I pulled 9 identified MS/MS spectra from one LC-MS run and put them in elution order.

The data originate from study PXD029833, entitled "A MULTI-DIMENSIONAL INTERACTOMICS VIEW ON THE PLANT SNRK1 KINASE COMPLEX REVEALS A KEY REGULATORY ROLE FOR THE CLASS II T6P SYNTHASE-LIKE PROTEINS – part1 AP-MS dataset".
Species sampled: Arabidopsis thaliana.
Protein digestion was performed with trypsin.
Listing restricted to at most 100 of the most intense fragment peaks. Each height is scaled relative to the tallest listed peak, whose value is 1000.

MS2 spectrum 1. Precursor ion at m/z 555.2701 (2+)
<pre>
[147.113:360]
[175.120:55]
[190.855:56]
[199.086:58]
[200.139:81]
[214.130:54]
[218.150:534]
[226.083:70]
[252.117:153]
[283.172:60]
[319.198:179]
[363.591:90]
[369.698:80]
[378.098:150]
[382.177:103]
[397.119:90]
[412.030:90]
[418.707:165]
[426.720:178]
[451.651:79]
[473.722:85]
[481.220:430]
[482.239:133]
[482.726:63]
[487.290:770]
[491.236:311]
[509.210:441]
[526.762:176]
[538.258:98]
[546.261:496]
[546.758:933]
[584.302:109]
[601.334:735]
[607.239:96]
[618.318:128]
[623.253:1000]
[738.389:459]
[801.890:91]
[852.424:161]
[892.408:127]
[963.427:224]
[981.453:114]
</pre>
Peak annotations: 147.113 -> y1, 218.150 -> y2, 319.198 -> y3, 487.290 -> y5, 601.334 -> y6, 738.389 -> y7, 369.698 -> y7 2+, 852.424 -> y8, 426.720 -> y8 2+, 491.236 -> y9 2+, 526.762 -> y10 2+, 509.210 -> b5, 623.253 -> b6, 963.427 -> b10, 200.139 -> y2-H2O, 584.302 -> y6-NH3, 482.239 -> y9-H2O 2+, 482.726 -> y9-NH3 2+, 546.261 -> prec-H2O 2+, 546.758 -> prec-NH3 2+
Candidates, best first:
1) GAENHNPATAK: 99%
Precursor mass error: -0.4 ppm
From protein: Protein RAE1 (RAE1, Q38942)
Order not fixed by the main ion series: P7-A8

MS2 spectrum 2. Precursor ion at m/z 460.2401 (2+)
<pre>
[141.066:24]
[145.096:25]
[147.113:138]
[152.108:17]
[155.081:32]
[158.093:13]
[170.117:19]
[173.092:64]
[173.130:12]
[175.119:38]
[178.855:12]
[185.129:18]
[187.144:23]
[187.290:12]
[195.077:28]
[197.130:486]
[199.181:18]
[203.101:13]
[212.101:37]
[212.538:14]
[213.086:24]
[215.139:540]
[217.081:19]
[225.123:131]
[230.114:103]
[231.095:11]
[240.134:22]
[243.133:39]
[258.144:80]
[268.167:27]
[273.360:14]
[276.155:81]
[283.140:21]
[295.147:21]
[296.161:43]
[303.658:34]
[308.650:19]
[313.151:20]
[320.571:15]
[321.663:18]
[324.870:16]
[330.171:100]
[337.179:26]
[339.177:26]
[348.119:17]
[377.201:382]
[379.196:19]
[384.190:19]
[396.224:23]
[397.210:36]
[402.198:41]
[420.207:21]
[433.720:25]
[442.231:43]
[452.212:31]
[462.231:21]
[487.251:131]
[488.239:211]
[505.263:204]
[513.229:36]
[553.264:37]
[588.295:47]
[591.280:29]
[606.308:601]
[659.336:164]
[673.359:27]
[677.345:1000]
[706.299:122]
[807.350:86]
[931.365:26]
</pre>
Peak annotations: 147.113 -> y1, 276.155 -> y2, 377.201 -> y3, 505.263 -> y4, 606.308 -> y5, 303.658 -> y5 2+, 677.345 -> y6, 339.177 -> y6 2+, 243.133 -> b2, 258.144 -> y2-H2O, 487.251 -> y4-H2O, 488.239 -> y4-NH3, 588.295 -> y5-H2O, 295.147 -> y5-NH3 2+, 659.336 -> y6-H2O, 330.171 -> y6-H2O 2+, 225.123 -> b2-H2O, 296.161 -> b3-H2O, 397.210 -> b4-H2O, 215.139 -> a2, 145.096 -> internal-AT-CO, 155.081 -> internal-AT-H2O, 173.092 -> internal-AT, 185.129 -> internal-LA, 203.101 -> internal-TE-CO, 212.101 -> internal-TQ-H2O, 213.086 -> internal-TE-H2O, 230.114 -> internal-TQ, 231.095 -> internal-TE, 402.198 -> internal-ATQT
Candidates, best first:
1) ELATQTEK: 99%
Precursor mass error: -0.2 ppm
Order not fixed by the main ion series: E1-L2

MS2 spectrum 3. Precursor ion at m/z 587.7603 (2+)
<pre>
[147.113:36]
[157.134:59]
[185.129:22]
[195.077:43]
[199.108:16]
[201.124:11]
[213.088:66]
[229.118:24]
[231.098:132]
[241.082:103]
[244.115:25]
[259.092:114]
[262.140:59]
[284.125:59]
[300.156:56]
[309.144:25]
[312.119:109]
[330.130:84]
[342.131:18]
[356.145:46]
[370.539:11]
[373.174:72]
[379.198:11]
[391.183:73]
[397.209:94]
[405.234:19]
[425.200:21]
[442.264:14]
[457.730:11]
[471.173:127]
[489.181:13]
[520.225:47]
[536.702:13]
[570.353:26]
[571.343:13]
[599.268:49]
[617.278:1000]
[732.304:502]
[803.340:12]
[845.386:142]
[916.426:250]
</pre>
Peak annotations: 147.113 -> y1, 262.140 -> y2, 391.183 -> y3, 520.225 -> y4, 617.278 -> y5, 309.144 -> y5 2+, 732.304 -> y6, 845.386 -> y7, 916.426 -> y8, 259.092 -> b2, 330.130 -> b3, 373.174 -> y3-H2O, 599.268 -> y5-H2O, 241.082 -> b2-H2O, 312.119 -> b3-H2O, 425.200 -> b4-H2O, 231.098 -> a2, 157.134 -> internal-AI-CO, 185.129 -> internal-AI, 201.124 -> internal-ID-CO, 213.088 -> internal-DP, 229.118 -> internal-ID, 300.156 -> internal-AID, 342.131 -> internal-DPE, 356.145 -> internal-PEE, 397.209 -> internal-AIDP, 471.173 -> internal-DPEE
Candidates, best first:
1) EEAIDPEEDK: 99%
Precursor mass error: +2.0 ppm
Order not fixed by the main ion series: none

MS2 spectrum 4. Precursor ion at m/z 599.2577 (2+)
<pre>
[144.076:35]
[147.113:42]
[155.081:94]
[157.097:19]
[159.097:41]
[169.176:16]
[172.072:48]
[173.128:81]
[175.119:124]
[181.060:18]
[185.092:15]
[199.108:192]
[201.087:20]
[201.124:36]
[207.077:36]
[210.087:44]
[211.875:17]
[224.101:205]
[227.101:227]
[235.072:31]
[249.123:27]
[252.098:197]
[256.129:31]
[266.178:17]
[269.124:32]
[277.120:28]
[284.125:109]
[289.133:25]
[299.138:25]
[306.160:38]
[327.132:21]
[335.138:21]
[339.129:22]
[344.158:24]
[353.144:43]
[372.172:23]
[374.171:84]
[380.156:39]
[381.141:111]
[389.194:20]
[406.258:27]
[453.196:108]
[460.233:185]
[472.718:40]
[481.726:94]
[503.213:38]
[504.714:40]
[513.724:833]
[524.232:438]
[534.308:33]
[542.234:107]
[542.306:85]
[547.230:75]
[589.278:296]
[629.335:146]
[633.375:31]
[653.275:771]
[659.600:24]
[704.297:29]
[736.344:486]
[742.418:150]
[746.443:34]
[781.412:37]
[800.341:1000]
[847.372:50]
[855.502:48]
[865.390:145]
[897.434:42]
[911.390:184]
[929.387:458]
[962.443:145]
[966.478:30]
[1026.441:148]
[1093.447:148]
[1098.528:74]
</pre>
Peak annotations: 175.119 -> y1, 306.160 -> y2, 453.196 -> y3, 524.232 -> y4, 653.275 -> y5, 800.341 -> y6, 929.387 -> y7, 1026.441 -> y8, 513.724 -> y8 2+, 542.234 -> y9 2+, 172.072 -> b2, 269.124 -> b3, 289.133 -> y2-NH3, 460.233 -> y4-CH4SO, 589.278 -> y5-CH4SO, 736.344 -> y6-CH4SO, 865.390 -> y7-CH4SO, 962.443 -> y8-CH4SO, 481.726 -> y8-CH4SO 2+, 504.714 -> y8-H2O 2+, 252.098 -> b3-NH3, 380.156 -> b4-H2O, 381.141 -> b4-NH3, 144.076 -> a2, 155.081 -> internal-GP, 199.108 -> internal-PE-CO, 201.087 -> internal-EA, 227.101 -> internal-PE, 249.123 -> internal-EF-CO, 277.120 -> internal-EF, 284.125 -> internal-GPE, 374.171 -> internal-PEF, 503.213 -> internal-PEFE
Candidates, best first:
1) NGPEFEAM(ox)MR: 98%
Precursor mass error: +4.5 ppm
From protein: SUPPRESSOR-OF-WHITE-APRICOT/SURP RNA-binding domain containing protein 1 (SWAP1, O49570)
Order not fixed by the main ion series: none

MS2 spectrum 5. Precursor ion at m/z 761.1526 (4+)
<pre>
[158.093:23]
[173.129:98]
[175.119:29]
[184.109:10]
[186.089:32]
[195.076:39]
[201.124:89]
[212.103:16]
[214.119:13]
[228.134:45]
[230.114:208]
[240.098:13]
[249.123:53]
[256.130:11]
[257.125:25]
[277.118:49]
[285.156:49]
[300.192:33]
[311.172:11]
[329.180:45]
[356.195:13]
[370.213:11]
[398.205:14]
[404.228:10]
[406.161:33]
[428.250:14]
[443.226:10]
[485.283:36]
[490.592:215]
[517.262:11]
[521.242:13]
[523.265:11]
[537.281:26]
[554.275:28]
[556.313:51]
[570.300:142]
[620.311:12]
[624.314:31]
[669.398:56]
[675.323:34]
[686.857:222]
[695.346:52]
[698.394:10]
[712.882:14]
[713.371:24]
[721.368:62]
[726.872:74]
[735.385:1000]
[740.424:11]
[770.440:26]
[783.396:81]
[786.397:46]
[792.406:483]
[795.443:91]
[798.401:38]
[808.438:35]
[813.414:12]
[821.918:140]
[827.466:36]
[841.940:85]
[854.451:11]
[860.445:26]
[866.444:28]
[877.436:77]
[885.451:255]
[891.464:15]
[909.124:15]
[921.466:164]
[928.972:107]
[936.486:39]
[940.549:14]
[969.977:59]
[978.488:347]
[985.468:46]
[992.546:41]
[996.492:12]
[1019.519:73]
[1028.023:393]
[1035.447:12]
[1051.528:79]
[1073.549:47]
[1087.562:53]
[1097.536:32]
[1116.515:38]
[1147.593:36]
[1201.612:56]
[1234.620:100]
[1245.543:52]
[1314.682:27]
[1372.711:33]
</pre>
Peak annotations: 175.119 -> y1, 570.300 -> y5, 698.394 -> y6, 795.443 -> y7, 1147.593 -> y10, 1372.711 -> y12, 686.857 -> y12 2+, 735.385 -> y13 2+, 490.592 -> y13 3+, 792.406 -> y14 2+, 841.940 -> y15 2+, 885.451 -> y16 2+, 928.972 -> y17 2+, 1051.528 -> y20 2+, 201.124 -> b2, 300.192 -> b3, 428.250 -> b4, 556.313 -> b5, 669.398 -> b6, 770.440 -> b7, 827.466 -> b8, 940.549 -> b9, 158.093 -> y1-NH3, 726.872 -> y13-NH3 2+, 783.396 -> y14-H2O 2+, 173.129 -> a2, 184.109 -> internal-NP-CO, 212.103 -> internal-NP, 214.119 -> internal-VN, 228.134 -> internal-VQ, 230.114 -> internal-QT, 257.125 -> internal-QQ, 311.172 -> internal-VNP, 329.180 -> internal-TGLG, 356.195 -> internal-VQQ, 398.205 -> internal-SVNP, 675.323 -> internal-PPQTNH
Candidates, best first:
1) SIVQQLTGLGSTSSVNPPQTNHPKPPNSR: 99%
Precursor mass error: +4.0 ppm
Order not fixed by the main ion series: S1-I2, G10-T12, P18-Q19, T20-H22, P25-S28

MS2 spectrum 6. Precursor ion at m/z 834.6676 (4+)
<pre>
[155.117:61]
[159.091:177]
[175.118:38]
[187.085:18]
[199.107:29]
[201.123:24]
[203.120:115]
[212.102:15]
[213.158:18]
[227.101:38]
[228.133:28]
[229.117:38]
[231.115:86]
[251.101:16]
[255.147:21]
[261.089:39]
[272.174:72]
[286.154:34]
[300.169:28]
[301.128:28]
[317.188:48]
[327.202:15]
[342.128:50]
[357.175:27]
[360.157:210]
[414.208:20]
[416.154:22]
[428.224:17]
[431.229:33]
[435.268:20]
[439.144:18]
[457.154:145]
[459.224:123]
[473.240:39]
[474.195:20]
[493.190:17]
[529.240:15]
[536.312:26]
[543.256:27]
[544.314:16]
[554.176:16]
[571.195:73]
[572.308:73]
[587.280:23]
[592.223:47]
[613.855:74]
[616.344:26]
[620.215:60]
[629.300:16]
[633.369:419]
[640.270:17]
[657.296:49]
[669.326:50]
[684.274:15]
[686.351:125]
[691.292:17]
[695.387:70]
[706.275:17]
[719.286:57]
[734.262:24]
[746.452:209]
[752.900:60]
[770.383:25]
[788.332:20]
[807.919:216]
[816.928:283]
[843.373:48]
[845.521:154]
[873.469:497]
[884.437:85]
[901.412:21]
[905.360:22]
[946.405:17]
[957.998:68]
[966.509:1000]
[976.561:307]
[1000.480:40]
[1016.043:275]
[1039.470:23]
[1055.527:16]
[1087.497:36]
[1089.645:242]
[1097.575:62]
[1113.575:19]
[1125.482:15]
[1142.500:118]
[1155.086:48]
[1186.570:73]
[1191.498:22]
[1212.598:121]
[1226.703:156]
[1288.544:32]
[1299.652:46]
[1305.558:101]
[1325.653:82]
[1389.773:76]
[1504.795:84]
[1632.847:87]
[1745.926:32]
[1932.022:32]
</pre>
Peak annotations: 175.118 -> y1, 435.268 -> y3, 536.312 -> y4, 633.369 -> y5, 317.188 -> y5 2+, 746.452 -> y6, 845.521 -> y7, 976.561 -> y8, 1089.645 -> y9, 1226.703 -> y10, 613.855 -> y10 2+, 1389.773 -> y11, 695.387 -> y11 2+, 1504.795 -> y12, 752.900 -> y12 2+, 1632.847 -> y13, 816.928 -> y13 2+, 1745.926 -> y14, 873.469 -> y14 2+, 1932.022 -> y15, 966.509 -> y15 2+, 1016.043 -> y16 2+, 1097.575 -> y17 2+, 1155.086 -> y18 2+, 1212.598 -> y19 2+, 1325.653 -> y21 2+, 231.115 -> b2, 360.157 -> b3, 459.224 -> b4, 572.308 -> b5, 686.351 -> b6, 1142.500 -> b10, 1305.558 -> b11, 616.344 -> y5-NH3, 807.919 -> y13-H2O 2+, 957.998 -> y15-NH3 2+, 669.326 -> b6-NH3, 1125.482 -> b10-NH3, 1288.544 -> b11-NH3, 203.120 -> a2, 431.229 -> a4, 544.314 -> a5, 199.107 -> internal-PT, 201.123 -> internal-EV-CO, 212.102 -> internal-NP, 213.158 -> internal-VI, 227.101 -> internal-PE, 228.133 -> internal-IN, 229.117 -> internal-EV, 261.089 -> internal-ME, 272.174 -> internal-WI-CO, 286.154 -> internal-VW, 300.169 -> internal-WI, 301.128 -> internal-YH, 327.202 -> internal-VIN, 342.128 -> internal-PED, 357.175 -> internal-IQD, 416.154 -> internal-DYH, 428.224 -> internal-WIQ, 457.154 -> internal-PEDD, 473.240 -> internal-MEVI, 493.190 -> internal-DDYV, 529.240 -> internal-DYHL, 543.256 -> internal-WIQD, 620.215 -> internal-PEDDY, 719.286 -> internal-PEDDYV, 159.091 -> imm(W)
Candidates, best first:
1) VMEVINPEDDYVWIQDYHLMVLPTFLR: 99%
Precursor mass error: +0.2 ppm
Order not fixed by the main ion series: V1-M2, P7-E8, F25-L26

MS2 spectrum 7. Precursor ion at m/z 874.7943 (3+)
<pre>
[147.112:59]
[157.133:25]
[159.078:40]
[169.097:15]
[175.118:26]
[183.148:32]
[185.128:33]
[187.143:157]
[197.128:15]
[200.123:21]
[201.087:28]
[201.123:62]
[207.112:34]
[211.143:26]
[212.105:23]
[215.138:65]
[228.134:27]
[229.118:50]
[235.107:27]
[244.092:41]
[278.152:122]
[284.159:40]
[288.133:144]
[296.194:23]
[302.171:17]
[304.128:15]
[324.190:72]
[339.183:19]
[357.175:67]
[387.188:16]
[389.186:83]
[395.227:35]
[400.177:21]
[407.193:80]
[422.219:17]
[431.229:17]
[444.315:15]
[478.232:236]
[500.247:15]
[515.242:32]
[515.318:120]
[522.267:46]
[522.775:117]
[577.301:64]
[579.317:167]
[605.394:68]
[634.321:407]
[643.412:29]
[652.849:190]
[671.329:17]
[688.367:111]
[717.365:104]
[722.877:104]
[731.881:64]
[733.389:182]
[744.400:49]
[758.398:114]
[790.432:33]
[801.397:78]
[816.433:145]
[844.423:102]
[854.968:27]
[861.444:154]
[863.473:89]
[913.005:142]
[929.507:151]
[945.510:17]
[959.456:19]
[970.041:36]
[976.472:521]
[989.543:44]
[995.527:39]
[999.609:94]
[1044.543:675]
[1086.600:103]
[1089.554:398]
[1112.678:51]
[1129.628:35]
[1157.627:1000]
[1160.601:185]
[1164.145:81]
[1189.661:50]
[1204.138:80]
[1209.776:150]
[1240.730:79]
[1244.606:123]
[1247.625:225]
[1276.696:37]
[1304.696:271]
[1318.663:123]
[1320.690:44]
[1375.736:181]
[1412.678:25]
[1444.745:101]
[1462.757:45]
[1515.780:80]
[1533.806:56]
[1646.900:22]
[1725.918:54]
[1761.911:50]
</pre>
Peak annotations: 147.112 -> y1, 278.152 -> y2, 407.193 -> y3, 478.232 -> y4, 577.301 -> y5, 634.321 -> y6, 733.389 -> y7, 861.444 -> y8, 431.229 -> y8 2+, 976.472 -> y9, 1089.554 -> y10, 1160.601 -> y11, 1247.625 -> y12, 1318.663 -> y13, 324.190 -> b3, 395.227 -> b4, 717.365 -> b7, 816.433 -> b8, 929.507 -> b9, 1044.543 -> b10, 522.775 -> b10 2+, 1157.627 -> b11, 579.317 -> b11 2+, 1304.696 -> b12, 652.849 -> b12 2+, 1375.736 -> b13, 688.367 -> b13 2+, 1462.757 -> b14, 731.881 -> b14 2+, 1533.806 -> b15, 1646.900 -> b16, 1761.911 -> b17, 389.186 -> y3-H2O, 844.423 -> y8-NH3, 422.219 -> y8-H2O 2+, 959.456 -> y9-NH3, 207.112 -> b2-H2O, 1444.745 -> b14-H2O, 722.877 -> b14-H2O 2+, 1515.780 -> b15-H2O, 758.398 -> b15-H2O 2+, 197.128 -> a2, 296.194 -> a3, 1129.628 -> a11, 1276.696 -> a12, 157.133 -> internal-AL-CO, 159.078 -> internal-AS, 185.128 -> internal-AL, 201.087 -> internal-AE, 201.123 -> internal-LD-CO, 228.134 -> internal-QV, 229.118 -> internal-LD, 244.092 -> internal-DQ, 357.175 -> internal-LDQ, 387.188 -> internal-SALD
Candidates, best first:
1) (pyro)-QLVAQGHVLDLFASALDQVGVAEMK: 99%
Precursor mass error: +3.3 ppm
Order not fixed by the main ion series: Q1-V3, Q5-H7

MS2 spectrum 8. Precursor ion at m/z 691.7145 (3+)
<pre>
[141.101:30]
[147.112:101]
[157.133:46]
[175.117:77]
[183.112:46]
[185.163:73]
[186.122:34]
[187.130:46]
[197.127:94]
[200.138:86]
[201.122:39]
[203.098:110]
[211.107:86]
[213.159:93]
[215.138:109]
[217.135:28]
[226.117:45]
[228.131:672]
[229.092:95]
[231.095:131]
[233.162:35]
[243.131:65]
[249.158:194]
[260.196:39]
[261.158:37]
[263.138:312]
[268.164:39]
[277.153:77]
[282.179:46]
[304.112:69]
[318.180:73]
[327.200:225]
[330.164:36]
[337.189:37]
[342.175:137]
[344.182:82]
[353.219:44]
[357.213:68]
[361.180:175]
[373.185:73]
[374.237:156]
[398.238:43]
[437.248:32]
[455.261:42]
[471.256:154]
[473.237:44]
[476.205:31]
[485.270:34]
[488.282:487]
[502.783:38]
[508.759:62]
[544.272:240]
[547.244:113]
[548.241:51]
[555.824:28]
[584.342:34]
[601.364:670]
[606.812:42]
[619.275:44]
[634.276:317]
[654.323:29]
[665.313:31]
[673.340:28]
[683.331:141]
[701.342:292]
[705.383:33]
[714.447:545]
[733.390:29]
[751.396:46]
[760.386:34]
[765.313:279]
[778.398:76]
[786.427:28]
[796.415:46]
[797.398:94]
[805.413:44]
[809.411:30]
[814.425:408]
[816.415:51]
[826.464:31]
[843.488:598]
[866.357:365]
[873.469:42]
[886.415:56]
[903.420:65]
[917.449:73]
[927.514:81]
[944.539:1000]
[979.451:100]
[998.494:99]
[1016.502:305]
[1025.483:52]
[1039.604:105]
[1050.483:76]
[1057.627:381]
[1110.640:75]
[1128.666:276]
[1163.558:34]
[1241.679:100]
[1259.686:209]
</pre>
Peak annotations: 147.112 -> y1, 260.196 -> y2, 374.237 -> y3, 488.282 -> y4, 601.364 -> y5, 714.447 -> y6, 843.488 -> y7, 944.539 -> y8, 1057.627 -> y9, 1128.666 -> y10, 1259.686 -> y11, 228.131 -> b2, 327.200 -> b3, 398.238 -> b4, 485.270 -> b5, 701.342 -> b7, 814.425 -> b8, 1016.502 -> b10, 357.213 -> y3-NH3, 471.256 -> y4-NH3, 584.342 -> y5-NH3, 826.464 -> y7-NH3, 927.514 -> y8-NH3, 1039.604 -> y9-H2O, 1110.640 -> y10-H2O, 555.824 -> y10-H2O 2+, 1241.679 -> y11-H2O, 211.107 -> b2-NH3, 683.331 -> b7-H2O, 796.415 -> b8-H2O, 797.398 -> b8-NH3, 998.494 -> b10-H2O, 200.138 -> a2, 786.427 -> a8, 197.127 -> internal-LT-H2O, 215.138 -> internal-LT, 229.092 -> internal-NN, 231.095 -> internal-TE, 243.131 -> internal-EI, 304.112 -> internal-SSE, 330.164 -> internal-SEI, 342.175 -> internal-INN, 344.182 -> internal-LTE, 455.261 -> internal-LINN
Candidates, best first:
1) INVASSEIMALTELINNLK: 99%
Precursor mass error: +1.4 ppm
Order not fixed by the main ion series: I1-N2, S6-E7

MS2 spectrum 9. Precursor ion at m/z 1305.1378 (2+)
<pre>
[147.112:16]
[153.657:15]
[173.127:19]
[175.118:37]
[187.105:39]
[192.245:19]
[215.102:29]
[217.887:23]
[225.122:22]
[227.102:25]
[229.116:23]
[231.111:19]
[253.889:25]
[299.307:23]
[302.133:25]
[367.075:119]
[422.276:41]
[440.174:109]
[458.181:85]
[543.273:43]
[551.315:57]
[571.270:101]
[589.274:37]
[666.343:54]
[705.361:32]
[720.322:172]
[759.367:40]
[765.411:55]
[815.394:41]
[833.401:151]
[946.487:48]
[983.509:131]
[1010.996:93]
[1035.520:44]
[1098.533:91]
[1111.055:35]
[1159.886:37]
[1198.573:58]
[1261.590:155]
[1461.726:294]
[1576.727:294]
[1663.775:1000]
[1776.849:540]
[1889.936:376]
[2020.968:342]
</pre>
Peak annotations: 147.112 -> y1, 422.276 -> y3, 551.315 -> y4, 666.343 -> y5, 765.411 -> y6, 983.509 -> y8, 1098.533 -> y9, 1261.590 -> y10, 1461.726 -> y12, 1576.727 -> y13, 1663.775 -> y14, 1776.849 -> y15, 1889.936 -> y16, 2020.968 -> y17, 1010.996 -> y17 2+, 1111.055 -> y19 2+, 215.102 -> b2, 302.133 -> b3, 589.274 -> b6, 720.322 -> b7, 833.401 -> b8, 946.487 -> b9, 458.181 -> b5-H2O, 571.270 -> b6-H2O, 815.394 -> b8-H2O, 187.105 -> a2
Candidates, best first:
1) DVSSSIMLISDSIYDFAVDEFKK: 99%
Precursor mass error: -0.3 ppm
Order not fixed by the main ion series: D1-V2, S5-I6, S12-I13, F16-A17, F21-K22